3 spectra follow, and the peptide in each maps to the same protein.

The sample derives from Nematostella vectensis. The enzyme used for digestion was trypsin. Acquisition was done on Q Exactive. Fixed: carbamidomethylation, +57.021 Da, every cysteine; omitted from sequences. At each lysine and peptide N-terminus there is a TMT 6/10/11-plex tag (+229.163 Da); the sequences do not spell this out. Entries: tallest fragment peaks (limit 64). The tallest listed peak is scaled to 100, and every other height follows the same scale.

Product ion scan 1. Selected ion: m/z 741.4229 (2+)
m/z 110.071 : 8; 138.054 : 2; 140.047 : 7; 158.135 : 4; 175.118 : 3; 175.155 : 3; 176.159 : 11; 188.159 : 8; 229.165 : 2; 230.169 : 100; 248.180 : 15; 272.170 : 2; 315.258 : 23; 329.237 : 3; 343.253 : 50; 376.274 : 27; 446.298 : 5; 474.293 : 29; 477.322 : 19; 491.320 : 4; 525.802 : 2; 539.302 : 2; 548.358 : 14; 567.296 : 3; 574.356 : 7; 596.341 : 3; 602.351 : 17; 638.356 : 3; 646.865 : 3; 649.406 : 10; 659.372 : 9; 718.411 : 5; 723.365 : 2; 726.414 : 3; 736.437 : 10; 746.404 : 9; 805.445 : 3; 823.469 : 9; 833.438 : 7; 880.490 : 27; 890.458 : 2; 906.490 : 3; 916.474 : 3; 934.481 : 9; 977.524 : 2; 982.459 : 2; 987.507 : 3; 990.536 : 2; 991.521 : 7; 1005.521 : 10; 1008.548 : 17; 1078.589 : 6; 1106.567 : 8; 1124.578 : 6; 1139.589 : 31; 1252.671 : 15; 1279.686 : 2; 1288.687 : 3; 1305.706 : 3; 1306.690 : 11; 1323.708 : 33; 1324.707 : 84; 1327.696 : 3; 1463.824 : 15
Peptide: LMQGSSTATK
Confidence: almost certain
Peak labels: 230.17 -> tag ion, 343.25 -> b1, 1139.59 -> y9, 474.29 -> b2, 880.49 -> y7, 376.27 -> y1, 315.26 -> a1, 477.32 -> y2, 602.35 -> b3, 1008.55 -> y8, 548.36 -> y3, 736.44 -> y5, 649.41 -> y4, 1005.52 -> b8, 659.37 -> b4, 823.47 -> y6, 746.40 -> b5, 934.48 -> b7, 1106.57 -> b9, 833.44 -> b6, 574.36 -> a3, 991.52 -> y8-NH3, 446.30 -> a2, 718.41 -> a5, 805.45 -> a6, 906.49 -> a7, 987.51 -> b8-H2O, 916.47 -> b7-H2O, 990.54 -> y8-H2O, 977.52 -> a8

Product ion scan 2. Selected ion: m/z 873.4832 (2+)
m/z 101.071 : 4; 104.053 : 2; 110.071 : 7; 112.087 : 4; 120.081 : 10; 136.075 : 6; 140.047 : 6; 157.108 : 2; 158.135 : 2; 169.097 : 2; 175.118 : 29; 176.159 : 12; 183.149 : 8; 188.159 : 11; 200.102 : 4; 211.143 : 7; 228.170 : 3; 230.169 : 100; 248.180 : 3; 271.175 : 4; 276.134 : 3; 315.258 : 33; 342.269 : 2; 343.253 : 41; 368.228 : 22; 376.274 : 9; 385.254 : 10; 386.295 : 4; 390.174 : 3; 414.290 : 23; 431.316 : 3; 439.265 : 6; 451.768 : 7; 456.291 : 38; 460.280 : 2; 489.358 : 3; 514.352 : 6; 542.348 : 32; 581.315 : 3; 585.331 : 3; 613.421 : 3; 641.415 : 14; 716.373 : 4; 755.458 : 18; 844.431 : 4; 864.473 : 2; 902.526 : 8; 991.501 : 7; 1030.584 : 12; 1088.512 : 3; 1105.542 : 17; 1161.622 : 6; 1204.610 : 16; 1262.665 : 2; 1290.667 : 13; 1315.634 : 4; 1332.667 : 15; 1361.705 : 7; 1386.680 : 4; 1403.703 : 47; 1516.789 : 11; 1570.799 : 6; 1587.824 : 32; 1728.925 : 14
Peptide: IAQVNFQMEAPLR
Confidence: almost certain
Peak labels: 230.17 -> tag ion, 1403.70 -> y12, 343.25 -> b1, 456.29 -> y4, 315.26 -> a1, 542.35 -> b3, 175.12 -> y1, 414.29 -> b2, 368.23 -> y3-NH3, 755.46 -> b5, 1105.54 -> y9, 1204.61 -> y10, 1332.67 -> y11, 641.42 -> b4, 1290.67 -> b9, 1030.58 -> b7, 385.25 -> y3, 120.08 -> imm F, 183.15 -> int PL-CO, 902.53 -> b6, 991.50 -> y8, 211.14 -> int PL, 1361.71 -> b10, 439.27 -> y4-NH3, 1161.62 -> b8, 514.35 -> a3, 112.09 -> imm R-NH3, 716.37 -> y6, 386.30 -> a2, 101.07 -> imm Q, 844.43 -> y7, 200.10 -> int AQ, 1315.63 -> y11-NH3, 271.18 -> y2-NH3, 1386.68 -> y12-NH3, 613.42 -> a4, 585.33 -> y5, 276.13 -> int FQ, 1088.51 -> y9-NH3, 390.17 -> int NFQ, 169.10 -> int AP, 1262.67 -> a9, 104.05 -> imm M, 157.11 -> y1-H2O, 864.47 -> prec-H2O^2+

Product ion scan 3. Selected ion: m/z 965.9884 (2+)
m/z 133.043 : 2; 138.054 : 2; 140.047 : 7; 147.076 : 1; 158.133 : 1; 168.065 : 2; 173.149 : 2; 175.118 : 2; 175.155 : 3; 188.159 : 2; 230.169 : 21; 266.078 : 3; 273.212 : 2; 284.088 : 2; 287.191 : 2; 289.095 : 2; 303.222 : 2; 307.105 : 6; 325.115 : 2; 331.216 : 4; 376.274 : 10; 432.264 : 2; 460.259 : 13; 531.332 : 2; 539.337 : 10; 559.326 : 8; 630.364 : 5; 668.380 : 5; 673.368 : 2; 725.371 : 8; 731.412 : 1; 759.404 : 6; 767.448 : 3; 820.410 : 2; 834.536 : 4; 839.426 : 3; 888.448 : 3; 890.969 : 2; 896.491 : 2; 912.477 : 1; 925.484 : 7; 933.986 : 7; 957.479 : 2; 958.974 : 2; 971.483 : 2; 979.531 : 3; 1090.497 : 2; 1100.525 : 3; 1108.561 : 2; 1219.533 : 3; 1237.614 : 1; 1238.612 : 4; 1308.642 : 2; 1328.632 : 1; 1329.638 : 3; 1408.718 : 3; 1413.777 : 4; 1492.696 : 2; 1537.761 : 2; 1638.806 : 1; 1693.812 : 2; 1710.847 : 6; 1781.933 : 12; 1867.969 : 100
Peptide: TEVAEEM[Oxidation]EVEYK
Confidence: almost certain
Peak labels: 230.17 -> tag ion, 460.26 -> b2, 376.27 -> y1, 539.34 -> y2, 559.33 -> b3, 933.99 -> prec-CH4SO^2+, 759.40 -> b5, 668.38 -> y3, 630.36 -> b4, 331.22 -> b1, 888.45 -> b6, 979.53 -> y6-CH4SO, 767.45 -> y4, 1100.53 -> b8-CH4SO, 531.33 -> a3, 1108.56 -> y7-CH4SO, 957.48 -> prec-NH3^2+, 1308.64 -> y9-CH4SO, 971.48 -> b7-CH4SO, 432.26 -> a2, 896.49 -> y5, 303.22 -> a1, 1237.61 -> y8-CH4SO, 731.41 -> a5, 1328.63 -> b10-CH4SO

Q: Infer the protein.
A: MACPF domain-containing protein (NEMVEDRAFT_v1g196263, A7RF41).

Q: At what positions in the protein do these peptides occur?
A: LMQGSSTATK (316-325), TEVAEEMEVEYK (326-337), IAQVNFQMEAPLR (555-567).

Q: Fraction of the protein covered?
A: Coverage 3% (35/1175 residues).